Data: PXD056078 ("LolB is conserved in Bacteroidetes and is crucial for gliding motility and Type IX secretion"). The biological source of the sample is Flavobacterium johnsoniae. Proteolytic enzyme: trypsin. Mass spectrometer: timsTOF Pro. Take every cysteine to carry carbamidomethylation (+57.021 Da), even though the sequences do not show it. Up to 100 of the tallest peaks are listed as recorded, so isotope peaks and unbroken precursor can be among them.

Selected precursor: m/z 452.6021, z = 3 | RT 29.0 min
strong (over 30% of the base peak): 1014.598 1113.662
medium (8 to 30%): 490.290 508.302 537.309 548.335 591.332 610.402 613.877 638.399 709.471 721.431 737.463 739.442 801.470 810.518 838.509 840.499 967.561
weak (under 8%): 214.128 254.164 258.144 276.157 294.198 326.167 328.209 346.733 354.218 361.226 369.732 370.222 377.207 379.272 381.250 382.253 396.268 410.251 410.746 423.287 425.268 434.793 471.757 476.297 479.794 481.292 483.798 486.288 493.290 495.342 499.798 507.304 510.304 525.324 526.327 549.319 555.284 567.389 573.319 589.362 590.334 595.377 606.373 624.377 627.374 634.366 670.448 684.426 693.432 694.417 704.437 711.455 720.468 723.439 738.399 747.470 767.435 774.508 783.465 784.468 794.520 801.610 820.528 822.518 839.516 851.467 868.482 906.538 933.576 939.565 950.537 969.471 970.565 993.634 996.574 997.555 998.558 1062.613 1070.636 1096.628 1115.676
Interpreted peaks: y2 +EK (276.157), y3 +T (377.207), y4 +L (490.290), y5 +T (591.332), y7 +PL (801.470), y9 +GR (1014.598), y10 +V (1113.662), y11^2+ +L (613.877), y2-H2O (258.144), y5-H2O (573.319), y7-H2O (783.465), y8-H2O (939.565), y9-H2O (996.574), y9-NH3 (997.555), y10-NH3 (1096.628), y10-H2O^2+ (548.335), b5-H2O (537.309), b6-H2O (634.366), b9-H2O^2+ (481.292), b10-H2O (1062.613), int(GR) (214.128), int(RP) (254.164), int(VGRP) (410.251), int(PLTLT) (526.327), y7-H2O M+1 (784.468), y9-NH3 M+1 (998.558)
Leading candidate: ELVGRPLTLTEK [50%]; alternatively EIVGRPLTLTEK [50%]
Observed mass: 1354.784 Da